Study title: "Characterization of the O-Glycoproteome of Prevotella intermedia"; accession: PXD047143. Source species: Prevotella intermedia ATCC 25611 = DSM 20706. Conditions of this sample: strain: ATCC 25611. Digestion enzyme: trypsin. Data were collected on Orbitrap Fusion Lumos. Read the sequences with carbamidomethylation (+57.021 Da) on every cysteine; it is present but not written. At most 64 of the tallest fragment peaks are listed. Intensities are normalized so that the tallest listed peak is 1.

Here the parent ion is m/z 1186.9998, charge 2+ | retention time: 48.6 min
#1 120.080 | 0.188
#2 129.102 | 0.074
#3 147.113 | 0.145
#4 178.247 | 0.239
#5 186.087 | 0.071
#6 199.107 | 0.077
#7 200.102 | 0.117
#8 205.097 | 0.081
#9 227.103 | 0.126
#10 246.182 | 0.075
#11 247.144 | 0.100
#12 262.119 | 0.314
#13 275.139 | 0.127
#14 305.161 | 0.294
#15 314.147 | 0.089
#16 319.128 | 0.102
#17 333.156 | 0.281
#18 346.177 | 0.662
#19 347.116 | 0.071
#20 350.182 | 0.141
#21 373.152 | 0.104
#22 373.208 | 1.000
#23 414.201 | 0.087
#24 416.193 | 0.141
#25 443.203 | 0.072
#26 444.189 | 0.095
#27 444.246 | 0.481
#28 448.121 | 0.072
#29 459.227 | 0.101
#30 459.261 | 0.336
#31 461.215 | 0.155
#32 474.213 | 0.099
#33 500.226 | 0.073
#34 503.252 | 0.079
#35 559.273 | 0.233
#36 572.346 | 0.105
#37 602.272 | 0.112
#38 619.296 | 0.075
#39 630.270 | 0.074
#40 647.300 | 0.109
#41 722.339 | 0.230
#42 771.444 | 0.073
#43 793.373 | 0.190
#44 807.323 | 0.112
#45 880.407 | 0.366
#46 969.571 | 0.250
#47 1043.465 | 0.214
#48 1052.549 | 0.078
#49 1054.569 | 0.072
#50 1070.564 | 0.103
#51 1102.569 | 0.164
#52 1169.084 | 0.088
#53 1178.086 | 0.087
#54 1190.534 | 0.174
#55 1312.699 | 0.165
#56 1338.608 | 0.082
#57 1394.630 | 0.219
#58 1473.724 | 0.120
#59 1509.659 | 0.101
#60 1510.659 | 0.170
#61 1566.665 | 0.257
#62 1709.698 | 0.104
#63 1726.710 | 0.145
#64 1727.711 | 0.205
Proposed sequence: FGGAQWCGN[Deamidated]GFFYSAYDAPEK
Probability: 0.99
Not ruled out: none close
Modifications: deamidation on N9
Calculated monoisotopic mass: 2371.9844 Da
Matched intensity: 61%
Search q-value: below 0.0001
Fragment assignments:
- immonium F, 120.080
- y1-H2O, 129.102
- y1, 147.113
- internal GGA, 186.087
- internal PE-CO, 199.107
- internal AQ, 200.102
- b2, 205.097
- internal PE, 227.103
- b3, 262.119
- a4, 305.161
- internal GGAQ, 314.147
- b4, 333.156
- internal WC, 347.116
- y3, 373.208
- b5-H2O, 443.203
- b5-NH3, 444.189
- y4, 444.246
- b5, 461.215
- y5, 559.273
- a6, 619.296
- b6-NH3, 630.270
- b6, 647.300
- y6, 722.339
- y7, 793.373
- b7, 807.323
- y8, 880.407
- y9, 1043.465
- y10, 1190.534
- y12, 1394.630
- y13, 1509.659
- y13 isotope, 1510.659
- y14, 1566.665
- y15, 1726.710
- y15 isotope, 1727.711